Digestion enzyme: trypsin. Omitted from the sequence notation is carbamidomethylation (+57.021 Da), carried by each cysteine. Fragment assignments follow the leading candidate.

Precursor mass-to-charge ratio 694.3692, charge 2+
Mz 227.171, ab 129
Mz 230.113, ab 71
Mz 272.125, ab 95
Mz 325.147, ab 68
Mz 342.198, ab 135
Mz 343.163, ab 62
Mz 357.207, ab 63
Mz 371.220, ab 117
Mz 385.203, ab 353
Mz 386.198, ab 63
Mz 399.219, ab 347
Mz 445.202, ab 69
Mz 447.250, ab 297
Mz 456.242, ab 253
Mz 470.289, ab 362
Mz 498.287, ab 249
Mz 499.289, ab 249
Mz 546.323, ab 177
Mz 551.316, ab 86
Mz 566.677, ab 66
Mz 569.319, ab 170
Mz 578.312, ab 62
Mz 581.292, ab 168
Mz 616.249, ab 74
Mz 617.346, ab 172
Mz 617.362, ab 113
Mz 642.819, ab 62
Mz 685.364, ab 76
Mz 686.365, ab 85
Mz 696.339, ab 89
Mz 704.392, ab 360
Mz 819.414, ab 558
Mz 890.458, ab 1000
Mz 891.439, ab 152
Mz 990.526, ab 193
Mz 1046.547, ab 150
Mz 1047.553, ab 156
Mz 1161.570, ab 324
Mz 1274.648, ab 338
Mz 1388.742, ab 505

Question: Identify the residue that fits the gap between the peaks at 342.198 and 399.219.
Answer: The peaks are 57.021 apart, matching glycine (G) with residue mass 57.021.

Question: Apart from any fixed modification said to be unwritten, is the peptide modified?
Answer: No modification to report.

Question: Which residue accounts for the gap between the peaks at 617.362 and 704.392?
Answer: The gap is 87.030, which matches serine (S), residue mass 87.032.

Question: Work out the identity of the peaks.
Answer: y9 890.46, y8 819.41, y7 704.39, internal IDGV 385.20, b4 399.22, y13 1274.65, y12 1161.57, y4 447.25, b5 498.29, y5 546.32, b6 569.32, y12^2 581.29, y11 M+1 1047.55, y11 1046.55, b3 342.20, b2 227.17, y6 617.36, b6-H2O 551.32, y7-H2O 686.37, prec-H2O^2 685.36

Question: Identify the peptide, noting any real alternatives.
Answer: IIDGVADSAVSNVK
ID confidence: near certain, 99%
Competing matches: none close

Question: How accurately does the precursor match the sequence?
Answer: The deviation from the calculated m/z of 694.3750 is -8.4 ppm.

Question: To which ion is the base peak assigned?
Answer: The peak at m/z 890.458 is assigned to y9, which represents the last 9 residues (ADSAVSNVK), charge 1+.

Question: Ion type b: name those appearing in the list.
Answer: b2, b3, b4, b5 and b6.